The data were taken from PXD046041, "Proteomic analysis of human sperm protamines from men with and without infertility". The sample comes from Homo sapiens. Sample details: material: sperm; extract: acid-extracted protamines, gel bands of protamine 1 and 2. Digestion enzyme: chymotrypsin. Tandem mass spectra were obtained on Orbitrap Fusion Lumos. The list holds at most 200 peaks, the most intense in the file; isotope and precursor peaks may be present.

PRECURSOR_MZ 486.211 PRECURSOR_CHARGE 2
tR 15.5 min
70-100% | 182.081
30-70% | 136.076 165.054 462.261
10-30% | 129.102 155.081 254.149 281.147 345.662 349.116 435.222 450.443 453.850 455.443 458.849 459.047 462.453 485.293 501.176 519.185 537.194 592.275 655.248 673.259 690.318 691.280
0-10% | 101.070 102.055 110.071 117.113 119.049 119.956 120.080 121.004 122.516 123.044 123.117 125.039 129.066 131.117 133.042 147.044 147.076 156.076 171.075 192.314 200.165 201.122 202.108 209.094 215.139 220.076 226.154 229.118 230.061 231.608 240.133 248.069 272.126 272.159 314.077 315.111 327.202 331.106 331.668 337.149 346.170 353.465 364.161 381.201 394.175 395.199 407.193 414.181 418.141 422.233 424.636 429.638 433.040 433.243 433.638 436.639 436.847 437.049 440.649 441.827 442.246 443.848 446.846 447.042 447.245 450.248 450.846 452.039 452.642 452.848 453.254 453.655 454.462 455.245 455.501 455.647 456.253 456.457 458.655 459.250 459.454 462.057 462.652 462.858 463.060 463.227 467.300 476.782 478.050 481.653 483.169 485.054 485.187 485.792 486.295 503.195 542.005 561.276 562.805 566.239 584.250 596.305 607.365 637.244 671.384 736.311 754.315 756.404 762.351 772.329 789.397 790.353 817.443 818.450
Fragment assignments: 182.081 = y1 +Y, 281.147 = y2 +V, 435.222 = y4 +PG, 248.069 = b2 +C(cam)S, 349.116 = b3 +T, 537.194 = b5 +ST, 230.061 = b2-18, 331.106 = b3-18, 418.141 = b4-18, 519.185 = b5-18, 673.259 = b7-18, 772.329 = b8-18, 133.042 = a1, 220.076 = a2, 254.149 = int PGV, 136.076 = immonium Y
Peptide: C(cam)STSTPGVY (confidence 99%)
Modified residues: carbamidomethylation on C1
Chemical formula: C40H62N10O16S
Share of listed intensity explained: 28%
Bonds covered: 5 of 8
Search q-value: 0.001
From protein: Chymotrypsinogen A (P00766)
Precursor neutral mass: 970.407 Da
Specificity: one end was not made by the enzyme